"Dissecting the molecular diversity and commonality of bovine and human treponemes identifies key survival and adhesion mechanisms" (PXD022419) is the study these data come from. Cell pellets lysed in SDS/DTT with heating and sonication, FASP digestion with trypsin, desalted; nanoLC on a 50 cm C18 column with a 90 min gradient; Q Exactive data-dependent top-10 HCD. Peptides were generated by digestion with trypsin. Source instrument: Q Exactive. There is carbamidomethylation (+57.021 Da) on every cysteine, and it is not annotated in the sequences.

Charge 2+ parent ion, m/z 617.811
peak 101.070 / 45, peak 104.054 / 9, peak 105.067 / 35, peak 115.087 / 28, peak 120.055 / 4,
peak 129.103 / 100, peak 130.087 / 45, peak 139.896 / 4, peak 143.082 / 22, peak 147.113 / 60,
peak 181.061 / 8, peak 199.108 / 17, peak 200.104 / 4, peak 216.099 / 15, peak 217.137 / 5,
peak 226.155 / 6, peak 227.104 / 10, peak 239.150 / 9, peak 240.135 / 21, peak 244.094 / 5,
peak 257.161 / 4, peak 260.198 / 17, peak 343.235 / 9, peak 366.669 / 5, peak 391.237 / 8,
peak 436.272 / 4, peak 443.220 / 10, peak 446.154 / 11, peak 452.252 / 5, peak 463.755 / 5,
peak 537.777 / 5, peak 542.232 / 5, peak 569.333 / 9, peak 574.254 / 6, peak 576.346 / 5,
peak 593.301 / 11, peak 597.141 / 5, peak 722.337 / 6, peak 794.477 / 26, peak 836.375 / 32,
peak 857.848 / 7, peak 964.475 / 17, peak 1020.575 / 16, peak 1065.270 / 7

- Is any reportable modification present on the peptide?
  No, none to report.

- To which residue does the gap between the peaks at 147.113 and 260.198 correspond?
  Spacing 113.085 -> leucine or isoleucine (L/I), residue mass 113.084.

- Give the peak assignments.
  y1-H2O 129.10
y1 147.11
y1-NH3 130.09
immonium Q 101.07
y7 836.38
a2 115.09
b2 143.08
y2 260.20
y8 964.48
y5 593.30
internal NESD 446.15
immonium M 104.05
y3 391.24
y6 722.34
y9-H2O^2+ 537.78

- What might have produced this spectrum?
  1. AAQKNESDMIK, confident